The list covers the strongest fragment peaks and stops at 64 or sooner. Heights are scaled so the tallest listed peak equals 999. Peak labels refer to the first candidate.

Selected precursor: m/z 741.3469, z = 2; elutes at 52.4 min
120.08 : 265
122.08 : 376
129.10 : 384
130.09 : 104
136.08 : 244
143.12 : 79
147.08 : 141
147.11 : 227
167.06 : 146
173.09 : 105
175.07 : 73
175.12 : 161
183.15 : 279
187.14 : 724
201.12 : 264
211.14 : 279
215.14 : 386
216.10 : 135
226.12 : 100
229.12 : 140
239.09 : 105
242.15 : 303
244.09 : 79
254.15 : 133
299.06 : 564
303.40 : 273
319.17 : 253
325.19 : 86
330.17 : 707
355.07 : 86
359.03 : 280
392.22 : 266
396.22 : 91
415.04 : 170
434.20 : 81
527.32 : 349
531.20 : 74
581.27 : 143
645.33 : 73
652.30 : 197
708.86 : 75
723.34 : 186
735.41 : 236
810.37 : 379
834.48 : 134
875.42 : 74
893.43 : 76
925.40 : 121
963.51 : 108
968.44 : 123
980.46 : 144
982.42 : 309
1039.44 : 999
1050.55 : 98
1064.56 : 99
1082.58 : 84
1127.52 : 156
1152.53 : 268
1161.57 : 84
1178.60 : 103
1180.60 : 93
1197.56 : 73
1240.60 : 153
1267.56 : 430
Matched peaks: imm. F 120.08, y1 175.12, a2 187.14, LD-CO internal 201.12, b2 215.14, LD internal 229.12, y3 319.17, b3 330.17, y4 434.20, y5 581.27, y6 652.30, y7 723.34, y8 810.37, y9 925.40, y10 982.42, y11 1039.44, y12 1152.53, y13 1267.56
Interpretation: TLDLGGDSAAFDSGR
Chance of being right: 99%
Lower-ranked matches: none found
Modifications: none | Formula: C61H96N18O25 | Calculated mass: 1480.6794 Da | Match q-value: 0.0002 | Precursor neutral mass: 1480.679 Da | Order not shown by the fragments: T1-L2, S13-G14

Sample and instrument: Enzymatic digestion was performed using trypsin. Acquired with HCD fragmentation.